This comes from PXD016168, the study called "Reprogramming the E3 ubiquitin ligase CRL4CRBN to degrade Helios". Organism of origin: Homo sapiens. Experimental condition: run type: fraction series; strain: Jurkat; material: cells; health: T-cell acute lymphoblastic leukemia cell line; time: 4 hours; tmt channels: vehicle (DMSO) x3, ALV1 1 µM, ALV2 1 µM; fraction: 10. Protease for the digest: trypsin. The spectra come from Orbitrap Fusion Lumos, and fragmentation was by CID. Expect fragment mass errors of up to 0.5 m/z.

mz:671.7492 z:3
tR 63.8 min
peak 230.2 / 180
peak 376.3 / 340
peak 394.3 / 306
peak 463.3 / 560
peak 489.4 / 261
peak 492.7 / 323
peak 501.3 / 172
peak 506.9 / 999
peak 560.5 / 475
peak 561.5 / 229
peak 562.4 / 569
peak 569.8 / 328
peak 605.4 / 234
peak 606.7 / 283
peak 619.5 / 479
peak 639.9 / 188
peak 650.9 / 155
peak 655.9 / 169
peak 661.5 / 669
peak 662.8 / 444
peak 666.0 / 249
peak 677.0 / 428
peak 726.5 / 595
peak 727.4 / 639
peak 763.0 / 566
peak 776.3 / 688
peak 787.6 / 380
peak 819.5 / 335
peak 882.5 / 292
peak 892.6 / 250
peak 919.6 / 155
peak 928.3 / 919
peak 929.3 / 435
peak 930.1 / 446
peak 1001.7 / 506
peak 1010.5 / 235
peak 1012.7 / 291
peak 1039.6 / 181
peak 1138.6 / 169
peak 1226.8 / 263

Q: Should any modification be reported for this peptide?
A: Yes, the peptide carries a TMT 6/10/11-plex tag on the N-terminus, a TMT 6/10/11-plex tag on K3 and a TMT 6/10/11-plex tag on K12.

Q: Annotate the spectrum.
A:
376.3  y1
463.3  y2
562.4  y3
661.5  y4
1001.7  y7
501.3  y7²⁺
1226.8  y9
787.6  b3
394.3  b3²⁺
1012.7  b5
506.9  b5²⁺
619.5  b7²⁺
677.0  b8²⁺
726.5  b9²⁺
776.3  b10²⁺
819.5  b11²⁺
666.0  precursor-H2O³⁺

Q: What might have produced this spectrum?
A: (tmt)-SLK(tmt)PQPQDVVSK(tmt) [very strong]